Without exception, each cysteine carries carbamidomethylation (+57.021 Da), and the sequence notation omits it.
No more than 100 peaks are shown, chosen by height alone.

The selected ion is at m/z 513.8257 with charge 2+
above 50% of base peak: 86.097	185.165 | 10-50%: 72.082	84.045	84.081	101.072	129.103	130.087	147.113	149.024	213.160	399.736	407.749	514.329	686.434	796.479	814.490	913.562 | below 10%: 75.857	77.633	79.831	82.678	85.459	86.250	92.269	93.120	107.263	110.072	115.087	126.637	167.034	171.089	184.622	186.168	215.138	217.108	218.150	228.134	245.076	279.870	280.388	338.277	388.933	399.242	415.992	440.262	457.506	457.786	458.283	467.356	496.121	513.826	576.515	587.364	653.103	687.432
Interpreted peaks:
72.082 Imm-V
84.045 Imm-Q-NH3
84.081 Imm-K-NH3
86.097 Imm-L/I
101.072 Imm-Q
129.103 y1-H2O
130.087 y1-NH3
147.113 y1
185.165 a2
186.168 a2 13C
213.160 b2
218.150 y2
228.134 int. VQ
407.749 y7^2+
513.826 precursor^2+
587.364 y5
686.434 y6
687.432 y6 13C
814.490 y7
913.562 y8
Possible sequences:
1. LVQVNRVAK - 0.99
PTMs: none; Elemental formula: C45H83N15O12; Calculated mass: 1025.6346 Da; Matched intensity: 71%; Cleavages seen: 6 of 8; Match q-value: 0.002

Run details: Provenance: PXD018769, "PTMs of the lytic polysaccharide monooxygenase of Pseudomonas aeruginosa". The sample derives from Pseudomonas aeruginosa. Post-translational modifications of the lytic polysaccharide monooxygenase CbpD from Pseudomonas aeruginosa were characterised by mass spectrometry. The purified protein was digested with trypsin or chymotrypsin. Sample conditions: material: purified CbpD protein. Enzyme used for proteolysis: trypsin. The mass spectrometer used for acquisition was Q Exactive.